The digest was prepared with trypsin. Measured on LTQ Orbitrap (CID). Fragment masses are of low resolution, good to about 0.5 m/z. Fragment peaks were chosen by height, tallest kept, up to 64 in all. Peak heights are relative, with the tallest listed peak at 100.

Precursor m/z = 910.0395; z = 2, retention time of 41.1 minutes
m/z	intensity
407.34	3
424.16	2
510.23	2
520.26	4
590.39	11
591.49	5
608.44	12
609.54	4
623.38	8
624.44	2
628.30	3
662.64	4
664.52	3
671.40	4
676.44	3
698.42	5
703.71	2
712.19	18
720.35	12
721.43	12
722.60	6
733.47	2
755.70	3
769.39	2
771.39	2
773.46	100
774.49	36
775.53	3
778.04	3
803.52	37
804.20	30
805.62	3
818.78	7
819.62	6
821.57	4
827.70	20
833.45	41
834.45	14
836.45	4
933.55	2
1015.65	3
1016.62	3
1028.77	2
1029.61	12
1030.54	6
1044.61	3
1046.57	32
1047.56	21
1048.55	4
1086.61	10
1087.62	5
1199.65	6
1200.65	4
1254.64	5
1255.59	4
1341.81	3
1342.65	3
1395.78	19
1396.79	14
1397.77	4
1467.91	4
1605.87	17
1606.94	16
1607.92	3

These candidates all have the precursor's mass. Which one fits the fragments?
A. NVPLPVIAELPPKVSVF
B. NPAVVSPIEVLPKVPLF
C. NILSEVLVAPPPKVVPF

A, peptide NVPLPVIAELPPKVSVF. The number of matched b and y ions is 17 for A, 7 for B and 2 for C.

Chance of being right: 0.99
Matched peaks: 424.16 (b4), 676.44 (y6), 698.42 (y13++), 733.47 (b7), 773.46 (y7), 774.49 (y7 M+1), 803.52 (y15++), 827.70 (b16++), 933.55 (b9), 1015.65 (y9), 1029.61 (b10-NH3), 1030.54 (b10-NH3 M+1), 1046.57 (b10), 1047.56 (b10 M+1), 1086.61 (y10), 1087.62 (y10 M+1), 1199.65 (y11), 1200.65 (y11 M+1), 1395.78 (y13), 1396.79 (y13 M+1), 1467.91 (b14), 1605.87 (y15), 1606.94 (y15 M+1)